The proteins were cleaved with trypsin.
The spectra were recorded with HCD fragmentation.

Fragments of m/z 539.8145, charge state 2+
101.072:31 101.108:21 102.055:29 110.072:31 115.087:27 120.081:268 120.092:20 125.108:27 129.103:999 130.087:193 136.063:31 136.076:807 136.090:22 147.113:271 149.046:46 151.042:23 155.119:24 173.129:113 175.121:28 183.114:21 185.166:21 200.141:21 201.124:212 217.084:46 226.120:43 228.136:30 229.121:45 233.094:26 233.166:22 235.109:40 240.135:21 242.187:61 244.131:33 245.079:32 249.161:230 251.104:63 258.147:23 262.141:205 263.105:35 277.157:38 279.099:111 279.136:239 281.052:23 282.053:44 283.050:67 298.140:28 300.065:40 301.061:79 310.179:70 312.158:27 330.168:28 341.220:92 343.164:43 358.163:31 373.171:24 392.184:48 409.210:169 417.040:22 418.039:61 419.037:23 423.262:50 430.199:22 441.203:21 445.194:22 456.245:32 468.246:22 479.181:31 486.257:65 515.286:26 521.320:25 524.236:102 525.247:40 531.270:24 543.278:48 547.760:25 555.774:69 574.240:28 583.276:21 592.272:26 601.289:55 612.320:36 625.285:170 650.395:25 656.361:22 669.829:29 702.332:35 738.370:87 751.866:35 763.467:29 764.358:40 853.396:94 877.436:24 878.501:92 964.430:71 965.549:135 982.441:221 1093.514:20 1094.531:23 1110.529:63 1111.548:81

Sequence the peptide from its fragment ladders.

A neutral mass of 1077.614 Da follows from the precursor at m/z 539.8145 with charge 2+.

y series, C-terminal end first, starting from the mass of water plus a proton (19.018):
y1 147.113: +128.095 = K
y2 310.179: +163.066 = Y
y3 423.262: +113.083 = L/I
y5 650.395: +227.133 = a gap that fits A + R, or L/I + N, or Q + V (order open)
y6 763.467: +113.072 = L/I
y7 878.501: +115.034 = D
y8 965.549: +87.048 = S
The whole peptide (MH+) lies 113.07 above the last y ion, matching L/I

b series, reading in from the N-terminus, initial value a proton (1.007):
b2 201.124: +200.117 = a gap that fits L/I + S, or T + V (order open)
b? 543.278: +342.154 = residues left unassigned
b? 656.361: +113.083 = L/I
End of the b ladder to MH+ - H2O: 404.25 = residues left unassigned

b 543.278 plus y 650.395 differs from the neutral mass plus two protons by 114.04 = N

matched_peptide = LSDLNLLYK; calculated_mass = 1077.607 Da. Telling L from I takes more than these masses.

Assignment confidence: 0.99
Interpreted peaks: 129.103 is y1-18 | 136.076 is imm. Y | 147.113 is y1 | 201.124 is b2 | 130.087 is y1-17 | 965.549 is y8 | 173.129 is a2 | 341.220 is int. LNL | 878.501 is y7 | 310.179 is y2 | 423.262 is y3 | 543.278 is b5 | 343.164 is int. DLN | 456.245 is int. DLNL | 763.467 is y6 | 298.140 is b3-18 | 515.286 is a5 | 650.395 is y5 | 656.361 is b6 | 183.114 is b2-18 | 101.108 is imm. K
Likely interfering peptide: IYDLKEDITDFDK (3+), giving 262.141 is y2 | 277.157 is b2 | 392.184 is b3 | 409.210 is y3 | 524.236 is y4 | 625.285 is y5 | 738.370 is y6 | 853.396 is y7 | 877.436 is b7 | 982.441 is y8 | 1110.529 is y9